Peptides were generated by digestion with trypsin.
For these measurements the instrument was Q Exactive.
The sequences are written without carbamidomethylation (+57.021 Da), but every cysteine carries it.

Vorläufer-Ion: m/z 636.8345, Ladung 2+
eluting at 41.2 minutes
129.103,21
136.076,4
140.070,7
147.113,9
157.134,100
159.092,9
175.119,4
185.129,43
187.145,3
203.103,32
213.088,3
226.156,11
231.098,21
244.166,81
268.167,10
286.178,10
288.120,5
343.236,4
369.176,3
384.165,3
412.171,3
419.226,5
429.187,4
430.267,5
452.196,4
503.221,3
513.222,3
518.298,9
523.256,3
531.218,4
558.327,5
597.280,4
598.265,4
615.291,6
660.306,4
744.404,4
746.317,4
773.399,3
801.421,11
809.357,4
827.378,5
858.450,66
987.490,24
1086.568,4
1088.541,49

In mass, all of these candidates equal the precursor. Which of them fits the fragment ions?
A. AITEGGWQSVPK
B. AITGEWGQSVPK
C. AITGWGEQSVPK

Candidate A: AITEGGWQSVPK.

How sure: confident
Annotation: y1 (147.113), y2 (244.166), y3 (343.236), y4 (430.267), y5 (558.327), y6 (744.404), y7 (801.421), y8 (858.450), y9 (987.490), y10 (1088.541), b2 (185.129), b3 (286.178), y1-H2O (129.103), y2-H2O (226.156), b3-H2O (268.167), a2 (157.134), internal-TE-CO (203.103), internal-TE-H2O (213.088), internal-TE (231.098), internal-TEG (288.120), internal-GGWQ (429.187), immonium W (159.092)